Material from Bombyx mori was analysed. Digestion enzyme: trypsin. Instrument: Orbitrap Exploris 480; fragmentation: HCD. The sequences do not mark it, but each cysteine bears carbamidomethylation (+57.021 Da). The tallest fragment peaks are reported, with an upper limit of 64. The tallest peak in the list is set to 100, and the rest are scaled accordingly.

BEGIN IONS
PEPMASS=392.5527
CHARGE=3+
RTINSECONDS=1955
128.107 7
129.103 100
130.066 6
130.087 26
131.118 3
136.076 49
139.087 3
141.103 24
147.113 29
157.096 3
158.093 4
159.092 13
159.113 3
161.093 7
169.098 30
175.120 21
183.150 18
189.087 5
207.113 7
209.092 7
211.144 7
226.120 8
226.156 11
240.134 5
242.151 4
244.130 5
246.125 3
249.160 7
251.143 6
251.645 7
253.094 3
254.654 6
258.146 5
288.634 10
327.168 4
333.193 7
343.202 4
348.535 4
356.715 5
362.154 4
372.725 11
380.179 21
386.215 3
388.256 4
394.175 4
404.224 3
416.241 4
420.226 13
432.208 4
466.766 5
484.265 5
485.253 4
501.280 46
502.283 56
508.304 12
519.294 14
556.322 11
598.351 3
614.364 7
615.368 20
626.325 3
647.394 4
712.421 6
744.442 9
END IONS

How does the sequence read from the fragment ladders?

Precursor at m/z 392.5527 and 3+, hence neutral mass 1174.636 Da.

y ions: C-terminus first, starting mass water plus a proton (19.018):
y1 147.113: +128.095 = K
y2 333.193: +186.080 = W
y3 420.226: +87.033 = S
y4 519.294: +99.068 = V
y5 647.394: +128.100 = K
y6 744.442: +97.048 = P
The gap from the last y ion to the whole peptide (MH+) is 431.20, which corresponds to a gap, not read here

The b series is read from the N-terminus and starts from a proton (1.007):
b2 244.130: +243.123 = a gap that could be D + K, or R + S
b4 432.208: +188.078 = a gap that could be G + M, or S + T

Sequence with mass gaps: [243.123 Da][188.078 Da]PKVSWK.

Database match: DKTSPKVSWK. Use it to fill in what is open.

DK accounts for the 243.123 gap (calc. 243.122).
TS accounts for the 188.078 gap (calc. 188.080).
Calculated mass 1174.635 Da; observed 1174.636 Da.

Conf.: confident, 99%
Assignments:
- y1, 147.113
- y2, 333.193
- y3, 420.226
- y4, 519.294
- y5, 647.394
- y6, 744.442
- y6^2, 372.725
- y7^2, 416.241
- y8^2, 466.766
- b2, 244.130
- b4, 432.208
- y1-H2O, 129.103
- y1-NH3, 130.087
- y4-H2O, 501.280
- y4-H2O^2, 251.143
- b2-H2O, 226.120
- b3-H2O, 327.168
- W immonium, 159.092